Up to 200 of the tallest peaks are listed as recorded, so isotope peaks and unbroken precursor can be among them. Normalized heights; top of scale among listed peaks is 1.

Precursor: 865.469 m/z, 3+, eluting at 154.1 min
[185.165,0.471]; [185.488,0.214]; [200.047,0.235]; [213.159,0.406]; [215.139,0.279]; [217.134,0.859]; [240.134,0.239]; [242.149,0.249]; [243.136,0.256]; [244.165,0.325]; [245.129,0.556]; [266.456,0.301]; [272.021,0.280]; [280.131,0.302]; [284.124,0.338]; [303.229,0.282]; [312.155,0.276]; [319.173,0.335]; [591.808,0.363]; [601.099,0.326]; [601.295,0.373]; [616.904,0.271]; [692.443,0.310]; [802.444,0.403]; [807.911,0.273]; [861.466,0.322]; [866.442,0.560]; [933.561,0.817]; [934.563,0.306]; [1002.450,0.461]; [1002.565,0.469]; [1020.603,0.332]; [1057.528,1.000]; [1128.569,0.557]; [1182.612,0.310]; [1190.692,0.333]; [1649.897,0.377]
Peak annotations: y8+ at 933.561, y9+ +S at 1020.603, y11+ +GL at 1190.692, y16+ at 1649.897, b2+ +IE at 243.136, y9-H2O+ at 1002.565, a2+ at 215.139, internal-AGL at 242.149, y8+ isotope at 934.563
Peptide call: IEQFNTVLTGTEAGLSPQGHLLLR
Confidence: tentative, 60%
Alternatives: n/a

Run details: The origin of the sample is Chlorobaculum tepidum TLS. Recorded for this sample: material: whole cell lysate; time: 40 hours post incubation. Digest: trypsin. Dissociation method: HCD.